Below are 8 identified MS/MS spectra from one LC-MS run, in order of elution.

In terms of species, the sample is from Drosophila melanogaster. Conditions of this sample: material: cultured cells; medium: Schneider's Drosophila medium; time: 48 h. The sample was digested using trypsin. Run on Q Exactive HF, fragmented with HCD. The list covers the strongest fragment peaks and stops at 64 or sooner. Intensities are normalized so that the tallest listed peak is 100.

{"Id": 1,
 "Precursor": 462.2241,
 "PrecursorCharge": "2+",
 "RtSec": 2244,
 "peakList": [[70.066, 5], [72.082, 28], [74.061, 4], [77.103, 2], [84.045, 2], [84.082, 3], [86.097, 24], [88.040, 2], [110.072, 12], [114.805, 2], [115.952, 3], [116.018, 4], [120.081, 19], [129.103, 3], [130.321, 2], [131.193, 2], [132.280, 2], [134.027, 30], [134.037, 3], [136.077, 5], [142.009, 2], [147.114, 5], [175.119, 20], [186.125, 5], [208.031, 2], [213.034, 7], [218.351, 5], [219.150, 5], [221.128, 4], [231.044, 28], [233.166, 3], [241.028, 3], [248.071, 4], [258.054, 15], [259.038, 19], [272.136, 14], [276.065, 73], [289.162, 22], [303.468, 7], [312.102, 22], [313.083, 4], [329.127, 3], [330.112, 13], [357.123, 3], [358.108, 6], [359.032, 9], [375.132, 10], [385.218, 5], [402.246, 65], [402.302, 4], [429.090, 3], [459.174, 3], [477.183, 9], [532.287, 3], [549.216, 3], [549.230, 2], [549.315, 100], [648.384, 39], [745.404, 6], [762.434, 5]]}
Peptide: C[+58.0055]NVFINR, 90%
Protein's organism: Drosophila melanogaster
Assigned peaks:
ion	m/z
imm V	72.08
imm L/I	86.10
imm F	120.08
a1	134.03
y1	175.12
a2	248.07
b2-H2O	258.05
b2-NH3	259.04
y2-NH3	272.14
b2	276.07
y2	289.16
b3-H2O	357.12
b3-NH3	358.11
b3	375.13
y3-NH3	385.22
y3	402.25
y4-NH3	532.29
y4	549.32
y5	648.38
y6-NH3	745.40
y6	762.43

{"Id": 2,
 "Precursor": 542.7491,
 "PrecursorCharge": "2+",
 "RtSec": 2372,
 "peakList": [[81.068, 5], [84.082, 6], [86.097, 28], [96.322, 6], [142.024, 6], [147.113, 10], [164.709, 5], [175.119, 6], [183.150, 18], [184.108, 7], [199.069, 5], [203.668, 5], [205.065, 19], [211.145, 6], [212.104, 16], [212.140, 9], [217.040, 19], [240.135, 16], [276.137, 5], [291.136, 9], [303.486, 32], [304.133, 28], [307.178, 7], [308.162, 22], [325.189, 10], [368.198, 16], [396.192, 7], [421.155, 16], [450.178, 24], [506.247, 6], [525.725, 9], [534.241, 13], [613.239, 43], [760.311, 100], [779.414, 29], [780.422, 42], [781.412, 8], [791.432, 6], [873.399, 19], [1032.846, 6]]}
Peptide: NPIFYC[+58.0055]NR, 90%
Protein's organism: Drosophila melanogaster
Assigned peaks:
ion	m/z
imm L/I	86.10
y1	175.12
int. PI-CO	183.15
a2	184.11
int. PI	211.15
b2	212.10
b3-H2O	307.18
b3-NH3	308.16
b3	325.19
y3	450.18
precursor-NH3^2	534.24
y4	613.24
y5	760.31
y6	873.40

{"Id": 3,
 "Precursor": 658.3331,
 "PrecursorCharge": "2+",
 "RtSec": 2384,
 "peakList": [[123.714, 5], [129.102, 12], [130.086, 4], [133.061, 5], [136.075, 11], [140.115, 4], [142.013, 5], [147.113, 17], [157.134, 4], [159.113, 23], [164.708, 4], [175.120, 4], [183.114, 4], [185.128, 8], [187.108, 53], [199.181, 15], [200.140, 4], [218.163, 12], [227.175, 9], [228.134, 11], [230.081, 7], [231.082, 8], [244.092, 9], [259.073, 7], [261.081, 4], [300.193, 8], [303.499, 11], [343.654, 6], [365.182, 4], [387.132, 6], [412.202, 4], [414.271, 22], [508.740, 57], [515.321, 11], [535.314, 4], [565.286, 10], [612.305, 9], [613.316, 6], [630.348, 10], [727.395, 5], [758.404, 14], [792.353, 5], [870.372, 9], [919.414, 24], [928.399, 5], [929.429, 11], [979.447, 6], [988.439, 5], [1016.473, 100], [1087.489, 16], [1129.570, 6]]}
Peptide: SVIPC[+58.0055]QDTPAVK, 90%
Assigned peaks:
ion	m/z
y1-H2O	129.10
y1-NH3	130.09
y1	147.11
a2	159.11
b2	187.11
int. PC[+58.0055]-CO	231.08
int. QD	244.09
int. PC[+58.0055]	259.07
b3	300.19
int. PC[+58.0055]Q	387.13
y4	414.27
y9^2	508.74
y5	515.32
y10^2	565.29
y6-NH3	613.32
y6	630.35
y7	758.40
y8	919.41
y9	1016.47
y10	1129.57

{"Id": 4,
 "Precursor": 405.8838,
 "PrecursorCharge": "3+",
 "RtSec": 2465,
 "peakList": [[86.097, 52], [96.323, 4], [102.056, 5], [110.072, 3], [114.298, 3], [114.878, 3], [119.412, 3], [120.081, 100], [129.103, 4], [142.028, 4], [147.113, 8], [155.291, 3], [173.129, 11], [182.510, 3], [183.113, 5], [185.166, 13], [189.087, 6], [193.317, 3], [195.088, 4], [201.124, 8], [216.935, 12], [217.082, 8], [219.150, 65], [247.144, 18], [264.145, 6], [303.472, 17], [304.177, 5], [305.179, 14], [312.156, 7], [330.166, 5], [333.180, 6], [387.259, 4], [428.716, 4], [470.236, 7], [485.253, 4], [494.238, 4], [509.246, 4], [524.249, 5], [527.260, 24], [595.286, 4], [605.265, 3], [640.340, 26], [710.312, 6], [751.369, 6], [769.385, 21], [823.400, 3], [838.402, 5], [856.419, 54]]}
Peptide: FVLSELGHADK, 99%
Mods: none | Bonds covered: 8 of 10
Assigned peaks:
ion	m/z
imm L/I	86.10
imm E	102.06
imm H	110.07
imm F	120.08
y1-H2O	129.10
y1	147.11
int. LS-CO	173.13
int. LS-H2O	183.11
int. SE-CO	189.09
int. GH	195.09
int. LS	201.12
int. SE	217.08
a2	219.15
b2	247.14
y6-NH3^2	312.16
int. LSE	330.17
y3	333.18
y8^2	428.72
y4	470.24
y9^2	485.25
y5-H2O	509.25
y5	527.26
y6	640.34
y7-H2O	751.37
y7	769.39
y8-H2O	838.40
y8	856.42

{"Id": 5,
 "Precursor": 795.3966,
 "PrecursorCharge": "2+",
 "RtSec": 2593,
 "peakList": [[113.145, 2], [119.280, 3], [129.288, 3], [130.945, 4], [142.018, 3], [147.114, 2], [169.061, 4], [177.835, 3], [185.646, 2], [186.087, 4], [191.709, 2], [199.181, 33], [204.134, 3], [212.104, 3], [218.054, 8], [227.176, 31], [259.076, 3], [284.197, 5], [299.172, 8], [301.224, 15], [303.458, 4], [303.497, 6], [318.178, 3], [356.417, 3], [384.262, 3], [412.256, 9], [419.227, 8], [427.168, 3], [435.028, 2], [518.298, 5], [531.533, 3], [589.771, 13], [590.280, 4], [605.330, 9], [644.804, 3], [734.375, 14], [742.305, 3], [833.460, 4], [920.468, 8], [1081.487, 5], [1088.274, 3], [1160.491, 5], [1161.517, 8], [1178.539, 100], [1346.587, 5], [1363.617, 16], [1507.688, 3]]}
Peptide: ILGQPC[+58.0055]SVESVTNGK, 90%
Protein's organism: Drosophila melanogaster
Assigned peaks:
ion	m/z
y1	147.11
int. GQ	186.09
a2	199.18
y2	204.13
b2	227.18
int. PC[+58.0055]	259.08
b3	284.20
int. LGQ	299.17
y3	318.18
a4	384.26
b4	412.26
y4	419.23
y5	518.30
y11^2	589.77
y6	605.33
y12-H2O^2	644.80
y7	734.38
y9	920.47
y10	1081.49
y11-NH3	1161.52
y11	1178.54
y13-NH3	1346.59
y13	1363.62

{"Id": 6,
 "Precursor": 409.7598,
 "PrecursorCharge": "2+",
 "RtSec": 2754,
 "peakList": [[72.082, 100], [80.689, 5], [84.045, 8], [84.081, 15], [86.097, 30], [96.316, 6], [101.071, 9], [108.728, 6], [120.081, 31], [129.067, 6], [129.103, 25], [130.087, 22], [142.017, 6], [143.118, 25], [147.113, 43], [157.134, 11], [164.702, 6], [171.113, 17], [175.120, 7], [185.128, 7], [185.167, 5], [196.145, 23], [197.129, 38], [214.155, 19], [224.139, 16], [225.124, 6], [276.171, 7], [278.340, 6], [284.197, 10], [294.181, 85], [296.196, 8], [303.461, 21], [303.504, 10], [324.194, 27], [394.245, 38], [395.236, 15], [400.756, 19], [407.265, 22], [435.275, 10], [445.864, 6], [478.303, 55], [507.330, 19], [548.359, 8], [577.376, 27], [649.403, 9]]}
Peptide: QLVAIFK, 99%
Mods: none | Bonds covered: 5 of 6 | Protein's organism: Drosophila melanogaster
Assigned peaks:
ion	m/z
imm V	72.08
imm Q-NH3	84.05
imm K-NH3	84.08
imm L/I	86.10
a1	101.07
imm F	120.08
y1-H2O	129.10
y1-NH3	130.09
int. VA-CO	143.12
y1	147.11
int. AI-CO	157.13
int. VA	171.11
int. AI	185.13
a2	214.16
b2-H2O	224.14
b2-NH3	225.12
y2-H2O	276.17
int. LVA	284.20
y2	294.18
b3-NH3	324.19
b4-H2O	394.25
precursor-H2O^2	400.76
y3	407.27
y4	478.30
b5-H2O	507.33
y5	577.38

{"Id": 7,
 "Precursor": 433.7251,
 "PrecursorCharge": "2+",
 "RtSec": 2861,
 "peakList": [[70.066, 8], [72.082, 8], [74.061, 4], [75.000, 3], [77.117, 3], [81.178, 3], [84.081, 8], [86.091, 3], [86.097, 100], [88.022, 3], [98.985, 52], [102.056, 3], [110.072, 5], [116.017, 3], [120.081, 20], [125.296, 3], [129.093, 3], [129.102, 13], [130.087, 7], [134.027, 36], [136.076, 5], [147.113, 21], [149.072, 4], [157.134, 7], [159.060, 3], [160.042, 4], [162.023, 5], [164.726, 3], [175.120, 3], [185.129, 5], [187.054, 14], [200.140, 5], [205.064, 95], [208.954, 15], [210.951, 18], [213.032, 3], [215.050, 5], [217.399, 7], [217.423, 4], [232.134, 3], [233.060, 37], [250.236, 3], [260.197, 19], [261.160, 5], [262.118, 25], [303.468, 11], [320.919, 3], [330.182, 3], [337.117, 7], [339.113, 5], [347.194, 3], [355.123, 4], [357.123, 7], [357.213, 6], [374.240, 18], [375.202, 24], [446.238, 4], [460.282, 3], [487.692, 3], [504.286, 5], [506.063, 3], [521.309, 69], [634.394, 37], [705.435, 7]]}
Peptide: C[+58.0055]AIFNIK, 90%
Protein's organism: Drosophila melanogaster
Assigned peaks:
ion	m/z
imm K-NH3	84.08
imm L/I	86.10
imm F	120.08
y1-H2O	129.10
y1-NH3	130.09
a1	134.03
y1	147.11
int. AI-CO	157.13
int. AI	185.13
a2	205.06
b2-H2O	215.05
b2	233.06
y2	260.20
y4^2	261.16
int. FN	262.12
y3-NH3	357.21
y3	374.24
int. IFN	375.20
int. AIFN	446.24
y4-NH3	504.29
y4	521.31
y5	634.39
y6	705.44

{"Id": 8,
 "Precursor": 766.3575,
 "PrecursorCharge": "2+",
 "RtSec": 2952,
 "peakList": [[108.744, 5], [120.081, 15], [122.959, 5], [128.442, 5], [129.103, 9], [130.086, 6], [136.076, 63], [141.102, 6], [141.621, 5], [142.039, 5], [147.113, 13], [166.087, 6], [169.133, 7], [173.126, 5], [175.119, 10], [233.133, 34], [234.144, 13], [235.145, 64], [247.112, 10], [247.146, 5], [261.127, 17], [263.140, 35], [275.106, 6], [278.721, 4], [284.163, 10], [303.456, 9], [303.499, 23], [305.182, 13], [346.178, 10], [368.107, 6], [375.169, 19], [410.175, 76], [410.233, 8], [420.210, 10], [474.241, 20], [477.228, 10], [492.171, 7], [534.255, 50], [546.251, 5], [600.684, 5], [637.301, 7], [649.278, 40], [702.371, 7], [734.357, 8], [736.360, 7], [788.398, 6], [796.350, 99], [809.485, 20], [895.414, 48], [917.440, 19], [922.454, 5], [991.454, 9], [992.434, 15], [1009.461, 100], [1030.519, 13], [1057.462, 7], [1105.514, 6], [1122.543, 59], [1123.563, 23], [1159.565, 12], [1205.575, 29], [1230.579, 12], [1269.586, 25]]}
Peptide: YVM[+15.9949]INVFDGGDASK, 99%
Mods: oxidation on M3 | Bonds covered: 12 of 13
Assigned peaks:
ion	m/z
imm F	120.08
y1-H2O	129.10
y1-NH3	130.09
imm Y	136.08
y1	147.11
int. M[+15.9949]I-CO	233.13
y2	234.14
a2	235.15
int. VM[+15.9949]	247.11
int. VF	247.15
int. M[+15.9949]I	261.13
b2	263.14
y3	305.18
b3-CH4SO	346.18
int. M[+15.9949]IN	375.17
b3	410.18
y4	420.21
int. VM[+15.9949]IN	474.24
y5	477.23
y6	534.26
b5	637.30
y7	649.28
precursor-CH4SO^2	734.36
y8	796.35
y9	895.41
y10-H2O	991.45
y10-NH3	992.43
y10	1009.46
y11-NH3	1105.51
y11	1122.54
y12-CH4SO	1205.58
y12	1269.59